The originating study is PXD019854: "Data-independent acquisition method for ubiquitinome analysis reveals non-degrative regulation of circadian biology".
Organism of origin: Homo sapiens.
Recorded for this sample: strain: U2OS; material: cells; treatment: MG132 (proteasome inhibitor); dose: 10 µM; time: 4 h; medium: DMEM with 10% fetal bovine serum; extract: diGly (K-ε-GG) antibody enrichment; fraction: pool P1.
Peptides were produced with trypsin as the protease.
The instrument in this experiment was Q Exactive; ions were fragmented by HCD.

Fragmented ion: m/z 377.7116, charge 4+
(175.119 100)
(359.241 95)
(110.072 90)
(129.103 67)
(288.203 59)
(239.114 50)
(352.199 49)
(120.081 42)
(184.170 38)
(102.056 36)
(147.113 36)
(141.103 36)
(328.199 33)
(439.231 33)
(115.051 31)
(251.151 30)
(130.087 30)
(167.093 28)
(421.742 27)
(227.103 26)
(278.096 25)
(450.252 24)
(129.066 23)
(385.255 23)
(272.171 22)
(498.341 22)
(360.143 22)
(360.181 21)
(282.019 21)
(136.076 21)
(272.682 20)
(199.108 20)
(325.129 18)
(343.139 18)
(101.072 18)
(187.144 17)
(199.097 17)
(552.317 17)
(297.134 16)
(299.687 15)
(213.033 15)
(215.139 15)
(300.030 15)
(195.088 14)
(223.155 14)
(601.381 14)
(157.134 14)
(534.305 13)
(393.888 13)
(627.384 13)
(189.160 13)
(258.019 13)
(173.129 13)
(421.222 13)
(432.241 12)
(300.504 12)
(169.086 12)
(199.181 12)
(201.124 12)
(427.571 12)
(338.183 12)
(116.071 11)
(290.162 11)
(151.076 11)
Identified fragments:
175.119  y1 +R
288.203  y2 +L
359.241  y3 +A
601.381  y4 +K[+114.0429]
215.139  b2 +LT
352.199  b3 +H
552.317  b5 +LS
534.305  b5-H2O
187.144  a2
338.183  int. HLS
439.231  int. THLS
102.056  immonium E
110.072  immonium H
First choice: LTHLSPEEK[+114.0429]ALR
Confidence: confident
Competing matches: nothing close
Mods: a diglycine remnant of ubiquitin on K9
Precursor error: +1.2 ppm
Bonds covered: 7 of 11
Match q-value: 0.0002
From protein: X-box-binding protein 1 (XBP1, P17861)
Neutral mass: 1506.817 Da
Residues the ladder does not order: L1-T2, L4-S5, P6-E8